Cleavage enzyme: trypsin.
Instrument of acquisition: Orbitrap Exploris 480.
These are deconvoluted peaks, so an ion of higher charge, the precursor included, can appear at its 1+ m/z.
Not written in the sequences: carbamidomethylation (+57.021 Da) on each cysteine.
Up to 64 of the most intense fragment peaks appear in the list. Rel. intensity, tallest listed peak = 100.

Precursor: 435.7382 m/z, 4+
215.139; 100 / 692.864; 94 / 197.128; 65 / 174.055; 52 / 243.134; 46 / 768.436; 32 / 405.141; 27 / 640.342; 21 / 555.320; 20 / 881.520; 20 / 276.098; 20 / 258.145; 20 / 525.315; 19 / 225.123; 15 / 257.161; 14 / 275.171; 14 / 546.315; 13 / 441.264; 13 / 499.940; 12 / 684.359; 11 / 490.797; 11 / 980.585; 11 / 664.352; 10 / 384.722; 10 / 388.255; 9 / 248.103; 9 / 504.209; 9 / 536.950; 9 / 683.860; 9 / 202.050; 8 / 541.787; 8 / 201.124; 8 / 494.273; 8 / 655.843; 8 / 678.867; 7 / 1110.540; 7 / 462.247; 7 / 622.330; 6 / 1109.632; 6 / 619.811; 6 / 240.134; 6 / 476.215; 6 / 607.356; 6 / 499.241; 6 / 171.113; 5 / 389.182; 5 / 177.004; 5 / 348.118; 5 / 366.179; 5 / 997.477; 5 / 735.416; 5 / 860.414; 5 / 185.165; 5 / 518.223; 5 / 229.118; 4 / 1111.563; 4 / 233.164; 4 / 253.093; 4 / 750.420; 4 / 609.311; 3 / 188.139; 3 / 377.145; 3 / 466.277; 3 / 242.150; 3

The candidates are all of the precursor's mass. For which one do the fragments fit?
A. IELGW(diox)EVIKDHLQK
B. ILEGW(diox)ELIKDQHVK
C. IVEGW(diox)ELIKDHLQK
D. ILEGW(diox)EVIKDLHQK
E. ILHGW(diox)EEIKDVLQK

Answer: A
The counts of b and y ions that match are 17 for A, 7 for B, 8 for C, 14 for D and 2 for E.

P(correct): 90%
Matched peaks: 171.113 -> int(LG), 201.124 -> int(EV-CO), 215.139 -> a_2, 225.123 -> b_2-H2O, 229.118 -> int(EV), 242.150 -> int(LQ), 243.134 -> b_2, 248.103 -> int(GW(diox)-CO), 253.093 -> int(DH), 257.161 -> y_2-H2O, 258.145 -> y_2-NH3, 275.171 -> y_2, 276.098 -> int(GW(diox)), 348.118 -> int(W(diox)E), 366.179 -> int(DHL), 384.722 -> y_6²⁺, 388.255 -> y_3, 389.182 -> int(LGW(diox)), 405.141 -> int(GW(diox)E), 441.264 -> y_7²⁺, 462.247 -> y_11³⁺, 490.797 -> y_8²⁺, 494.273 -> int(IKDH), 499.940 -> y_12³⁺, 504.209 -> int(GW(diox)EV), 518.223 -> int(ELGW(diox)), 525.315 -> y_4, 546.315 -> y_9-H2O²⁺, 555.320 -> y_9²⁺, 622.330 -> y_5-H2O, 640.342 -> y_5, 655.843 -> y_10-NH3²⁺, 664.352 -> y_10²⁺, 683.860 -> y_11-H2O²⁺, 684.359 -> y_11-H2O²⁺+i, 692.864 -> y_11²⁺, 750.420 -> y_6-H2O, 768.436 -> y_6, 881.520 -> y_7, 980.585 -> y_8, 1109.632 -> y_9